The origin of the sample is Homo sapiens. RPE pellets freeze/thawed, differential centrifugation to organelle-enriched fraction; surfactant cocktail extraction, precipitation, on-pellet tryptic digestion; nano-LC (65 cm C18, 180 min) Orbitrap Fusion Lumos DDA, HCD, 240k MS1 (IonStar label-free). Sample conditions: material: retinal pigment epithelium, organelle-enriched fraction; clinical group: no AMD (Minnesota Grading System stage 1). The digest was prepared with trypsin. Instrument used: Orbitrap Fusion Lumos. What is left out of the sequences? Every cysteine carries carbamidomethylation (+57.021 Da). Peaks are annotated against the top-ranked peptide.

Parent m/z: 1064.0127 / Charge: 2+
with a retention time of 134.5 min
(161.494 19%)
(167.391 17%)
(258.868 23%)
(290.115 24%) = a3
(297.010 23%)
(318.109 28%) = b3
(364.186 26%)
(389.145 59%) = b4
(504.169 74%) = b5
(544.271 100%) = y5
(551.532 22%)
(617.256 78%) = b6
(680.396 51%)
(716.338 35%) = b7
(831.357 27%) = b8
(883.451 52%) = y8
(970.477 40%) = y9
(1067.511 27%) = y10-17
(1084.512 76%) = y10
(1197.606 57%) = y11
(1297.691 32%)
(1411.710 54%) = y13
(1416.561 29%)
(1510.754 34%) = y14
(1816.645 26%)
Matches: {"D[Dehydrated]GYADIVDVLNSPLEGPDQK": 0.85, "none of these": 0.15}
Modified residues: dehydration on D1 | Formula: C93H143N23O34 | Error: -2.8 ppm | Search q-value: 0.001 | Observed mass: 2126.011 Da